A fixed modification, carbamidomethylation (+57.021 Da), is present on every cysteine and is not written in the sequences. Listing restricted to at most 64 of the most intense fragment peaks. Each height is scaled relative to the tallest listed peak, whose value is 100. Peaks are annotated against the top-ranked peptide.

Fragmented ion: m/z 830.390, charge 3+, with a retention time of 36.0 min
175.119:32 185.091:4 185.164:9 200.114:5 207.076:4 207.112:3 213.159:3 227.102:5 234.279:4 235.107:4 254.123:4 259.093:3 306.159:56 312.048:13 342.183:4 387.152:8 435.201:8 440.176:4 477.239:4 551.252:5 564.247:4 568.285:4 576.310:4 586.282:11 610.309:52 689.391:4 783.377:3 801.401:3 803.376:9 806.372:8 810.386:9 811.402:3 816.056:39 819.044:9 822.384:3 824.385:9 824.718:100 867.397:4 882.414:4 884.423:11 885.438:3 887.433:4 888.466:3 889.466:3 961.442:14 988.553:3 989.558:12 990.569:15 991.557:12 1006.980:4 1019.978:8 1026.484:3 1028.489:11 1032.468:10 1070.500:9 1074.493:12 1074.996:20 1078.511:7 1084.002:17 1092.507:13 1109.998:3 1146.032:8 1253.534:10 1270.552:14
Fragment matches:
175.119 → y(1)
306.159 → y(2)
435.201 → y(3)
564.247 → y(4)
806.372 → y(6)
610.309 → y(10)^2+
803.376 → y(14)^2+
882.414 → y(16)^2+
961.442 → y(18)^2+
1074.493 → y(20)^2+
1109.998 → y(21)^2+
200.114 → b(1)
342.183 → b(3)
568.285 → b(5)
783.377 → b(8)
884.423 → b(9)
1270.552 → b(13)
1092.507 → b(21)^2+
1032.468 → y(8)-NH3
254.123 → b(2)-NH3
551.252 → b(5)-NH3
867.397 → b(9)-NH3
1253.534 → b(13)-NH3
1084.002 → b(21)-NH3^2+
824.385 → parent-H2O^3+
824.718 → parent-NH3^3+
185.091 → internal PS
227.102 → internal PE
259.093 → internal EE
387.152 → internal PSSD
1074.996 → y(20)^2+ isotope
Candidate: (carb)-RAAPEASGTPSSDAVSRLEEEMR
Probability: 0.90
PTMs: carbamylation on the N-terminus
Formula: C99H165N33O40S
Matched intensity: 65%
Neutral mass: 2488.148 Da

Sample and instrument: Material from Homo sapiens was analysed. Recorded for this sample: material: lung tissue; clinical group: lung squamous cell carcinoma tumor; method: label-free LC-MS/MS, Q Exactive, basic reversed-phase fractionation; fraction: bRPLC fraction 05. The proteins had been digested by trypsin. Fragmented using HCD.